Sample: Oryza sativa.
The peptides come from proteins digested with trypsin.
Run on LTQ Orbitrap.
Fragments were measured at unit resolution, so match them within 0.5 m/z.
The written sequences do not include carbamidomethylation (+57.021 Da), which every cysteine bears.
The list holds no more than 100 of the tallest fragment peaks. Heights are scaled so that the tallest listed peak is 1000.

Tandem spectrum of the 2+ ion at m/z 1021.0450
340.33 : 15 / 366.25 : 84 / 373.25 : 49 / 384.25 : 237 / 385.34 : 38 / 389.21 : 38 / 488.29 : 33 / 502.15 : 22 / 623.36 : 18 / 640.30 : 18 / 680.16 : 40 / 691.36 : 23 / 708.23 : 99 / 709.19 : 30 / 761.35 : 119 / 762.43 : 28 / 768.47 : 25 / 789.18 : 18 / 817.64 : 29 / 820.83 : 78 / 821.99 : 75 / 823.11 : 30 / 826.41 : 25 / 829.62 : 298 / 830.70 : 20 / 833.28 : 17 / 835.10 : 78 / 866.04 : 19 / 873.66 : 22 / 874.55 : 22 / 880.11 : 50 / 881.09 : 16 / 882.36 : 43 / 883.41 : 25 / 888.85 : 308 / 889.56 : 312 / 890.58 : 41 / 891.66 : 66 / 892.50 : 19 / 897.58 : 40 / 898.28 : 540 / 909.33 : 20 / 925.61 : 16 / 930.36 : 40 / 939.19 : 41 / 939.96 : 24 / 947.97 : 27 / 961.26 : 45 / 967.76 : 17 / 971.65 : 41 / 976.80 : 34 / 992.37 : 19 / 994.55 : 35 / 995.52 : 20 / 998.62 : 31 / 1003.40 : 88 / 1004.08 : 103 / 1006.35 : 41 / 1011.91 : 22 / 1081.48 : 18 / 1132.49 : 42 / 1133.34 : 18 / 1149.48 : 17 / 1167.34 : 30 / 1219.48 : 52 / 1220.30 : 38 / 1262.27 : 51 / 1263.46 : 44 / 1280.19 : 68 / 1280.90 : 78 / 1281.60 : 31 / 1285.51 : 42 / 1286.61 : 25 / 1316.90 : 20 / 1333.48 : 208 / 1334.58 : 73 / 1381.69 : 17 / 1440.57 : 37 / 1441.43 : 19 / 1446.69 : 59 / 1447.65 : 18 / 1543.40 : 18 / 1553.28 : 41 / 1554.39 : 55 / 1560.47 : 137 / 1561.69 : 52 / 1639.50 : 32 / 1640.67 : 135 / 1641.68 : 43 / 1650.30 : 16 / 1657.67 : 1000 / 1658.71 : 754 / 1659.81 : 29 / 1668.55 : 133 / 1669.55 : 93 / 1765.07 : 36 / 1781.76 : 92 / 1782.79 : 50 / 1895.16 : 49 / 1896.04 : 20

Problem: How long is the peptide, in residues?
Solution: Peptide length = 18 residues.

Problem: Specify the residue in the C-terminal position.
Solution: Lysine (K)

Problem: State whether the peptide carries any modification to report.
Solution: Negative.

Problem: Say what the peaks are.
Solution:
b3-H2O: 366.25
y3: 373.25
b3: 384.25
b3 isotope: 385.34
y4: 488.29
a6: 680.16
b6-NH3: 691.36
b6: 708.23
b6 isotope: 709.19
y6: 761.35
y6 isotope: 762.43
y15^2: 829.62
y16-H2O^2: 888.85
y16^2: 898.28
y8: 961.26
b9-NH3: 1006.35
p-H2O^2: 1011.91
y10: 1132.49
y10 isotope: 1133.34
b11: 1167.34
y11: 1219.48
y11 isotope: 1220.30
y12: 1333.48
y12 isotope: 1334.58
b13: 1440.57
b13 isotope: 1441.43
y13: 1446.69
y13 isotope: 1447.65
y14: 1560.47
y15-NH3 or a15: 1640.67
y15: 1657.67
y15 isotope: 1658.71
b15: 1668.55
b15 isotope: 1669.55
b16: 1781.76
b16 isotope: 1782.79

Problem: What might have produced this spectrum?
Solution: VFHPNINSNGSICLDILK
Est. probability: 99%

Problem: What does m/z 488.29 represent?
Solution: The m/z 488.29 peak is y4, meaning the last 4 residues (DILK), charge 1+.

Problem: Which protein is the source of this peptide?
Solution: Ubiquitin-conjugating enzyme E2 5A (UBC5A, Q8S920), residues 73 to 90; the same sequence is also encoded elsewhere (other genes: 7).